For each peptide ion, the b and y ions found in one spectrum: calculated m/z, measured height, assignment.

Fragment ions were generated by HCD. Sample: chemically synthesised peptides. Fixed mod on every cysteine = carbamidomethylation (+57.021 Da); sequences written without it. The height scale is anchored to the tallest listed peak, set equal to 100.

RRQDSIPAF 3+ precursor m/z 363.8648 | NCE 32
166.086;51% y1 / 278.651;100% b4++ / 322.167;86% b5++ / 378.709;27% b6++ / 427.236;33% b7++ / 462.754;9% b8++ / 756.411;4% b6

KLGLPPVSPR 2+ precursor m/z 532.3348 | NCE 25
175.119;1% y1 / 242.186;8% b2 / 272.172;1% y2 / 299.208;1% b3 / 326.692;8% y6++ / 359.204;1% y3 / 412.292;43% b4 / 458.272;1% y4 / 468.287;1% y9++ / 509.345;2% b5 /
555.325;5% y5 / 652.378;100% y6 / 705.466;1% b7 / 765.462;3% y7 / 792.498;1% b8 / 822.483;32% y8 / 935.567;18% y9

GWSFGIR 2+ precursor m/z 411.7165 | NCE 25
175.119;4% y1 / 244.108;31% b2 / 288.203;1% y2 / 290.166;1% y5++ / 331.140;3% b3 / 345.224;11% y3 / 383.206;1% y6++ / 492.293;17% y4 / 579.325;100% y5

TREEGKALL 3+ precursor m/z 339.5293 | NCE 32
132.102;100% y1 / 245.186;8% y2 / 258.156;45% b2 / 351.182;10% b6++ / 386.701;49% b7++ / 387.199;54% b3 / 443.243;9% b8++ / 458.267;4% y8++ / 501.340;9% y5 / 516.241;29% b4 /
573.263;50% b5 / 701.358;70% b6 / 772.395;24% b7

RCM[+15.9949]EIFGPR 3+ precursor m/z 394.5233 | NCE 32
136.589;1% y2++ / 159.073;1% b2++ / 165.100;1% y3++ / 175.119;14% y1 / 232.591;11% b3++ / 238.634;2% y4++ / 272.172;8% y2 / 297.112;6% b4++ / 317.139;12% b2 / 329.193;31% y3 /
464.174;28% b3 / 476.262;100% y4 / 589.346;6% y5 / 593.217;49% b4 / 706.301;5% b5 / 718.388;1% y6

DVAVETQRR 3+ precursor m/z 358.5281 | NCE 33
175.119;69% y1 / 215.103;6% b2 / 280.667;13% y4++ / 345.188;15% y5++ / 394.722;25% y6++ / 430.241;100% y7++ / 560.326;7% y4 / 689.369;7% y5

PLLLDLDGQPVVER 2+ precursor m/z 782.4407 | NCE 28
175.119;28% y1 / 211.144;88% b2 / 304.162;10% y2 / 324.228;80% b3 / 437.312;18% b4 / 552.339;33% b5 / 599.351;69% y5 / 677.372;100% y12++ / 780.450;16% b7 / 784.431;45% y7 /
899.458;52% y8 / 1012.542;37% y9 / 1127.569;55% y10 / 1240.653;39% y11 / 1353.737;34% y12

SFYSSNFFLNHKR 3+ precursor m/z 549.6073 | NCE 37
175.119;51% y1 / 235.108;43% b2 / 277.662;2% y4++ / 303.214;26% y2 / 334.204;6% y5++ / 398.171;2% b3 / 407.738;11% y6++ / 440.273;29% y3 / 481.272;20% y7++ / 538.293;18% y8++ /
554.316;69% y4 / 581.809;21% y9++ / 625.325;37% y10++ / 667.400;81% y5 / 706.857;18% y11++ / 814.468;100% y6 / 961.537;45% y7 / 1075.580;22% y8 / 1162.612;23% y9 / 1249.644;12% y10

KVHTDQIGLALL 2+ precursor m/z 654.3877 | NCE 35
132.102;22% y1 / 245.186;70% y2 / 316.223;4% y3 / 355.185;9% b6++ / 365.230;17% b3 / 411.727;12% b7++ / 440.238;89% b8++ / 466.277;8% b4 / 496.780;72% b9++ / 532.298;42% b10++ /
581.304;17% b5 / 709.363;24% b6 / 822.447;28% b7 / 879.468;100% b8 / 992.552;55% b9 / 1063.589;98% b10 / 1176.674;8% b11

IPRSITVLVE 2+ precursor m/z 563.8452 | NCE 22
148.060;23% y1 / 247.129;47% y2 / 360.213;9% y3 / 367.245;1% b3 / 384.242;17% b7++ / 440.784;70% b8++ / 454.277;1% b4 / 459.281;2% y4 / 490.319;57% b9++ / 507.303;1% y9++ /
560.329;1% y5 / 567.361;3% b5 / 668.409;4% b6 / 767.477;42% b7 / 880.561;100% b8 / 979.630;25% b9 / 1013.599;1% y9